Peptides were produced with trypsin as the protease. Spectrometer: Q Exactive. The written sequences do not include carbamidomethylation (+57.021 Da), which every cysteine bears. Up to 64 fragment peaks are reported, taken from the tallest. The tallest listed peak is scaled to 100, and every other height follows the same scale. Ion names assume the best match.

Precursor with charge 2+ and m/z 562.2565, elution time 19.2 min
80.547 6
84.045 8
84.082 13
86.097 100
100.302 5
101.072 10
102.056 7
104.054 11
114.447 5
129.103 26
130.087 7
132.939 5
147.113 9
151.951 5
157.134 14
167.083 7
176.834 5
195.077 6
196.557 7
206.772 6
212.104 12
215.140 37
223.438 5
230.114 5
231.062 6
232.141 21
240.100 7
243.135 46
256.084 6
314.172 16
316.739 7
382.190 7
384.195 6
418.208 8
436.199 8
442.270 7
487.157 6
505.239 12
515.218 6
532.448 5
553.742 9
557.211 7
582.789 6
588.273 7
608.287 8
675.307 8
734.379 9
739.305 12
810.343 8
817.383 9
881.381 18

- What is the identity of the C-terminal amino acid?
  R (arginine).

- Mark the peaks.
  232.141 [y(2)+] | 418.208 [y(4)+] | 505.239 [y(5)+] | 739.305 [y(7)+] | 810.343 [y(8)+] | 881.381 [y(9)+] | 243.135 [b(2)+] | 314.172 [b(3)+] | 588.273 [y(6)-CH4SO+] | 675.307 [y(7)-CH4SO+] | 817.383 [y(9)-CH4SO+] | 215.140 [a(2)+] | 553.742 [parent-NH3++] | 212.104 [AAS-H2O internal] | 230.114 [AAS internal] | 84.045 [imm. E-H2O] | 86.097 [imm. L/I] | 102.056 [imm. E] | 104.054 [imm. M]

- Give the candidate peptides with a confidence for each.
  IEAASM(ox)SGEGR
Reliability: very high

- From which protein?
  LDL receptor related protein 1 (LRP1, A0A671UYE3), residues 1443 to 1453.

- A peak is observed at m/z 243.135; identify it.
  The peak at m/z 243.135 is assigned to b(2)+, which represents the first 2 residues (IE), charge 1+.

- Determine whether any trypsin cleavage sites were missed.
  Missed cleavages: none.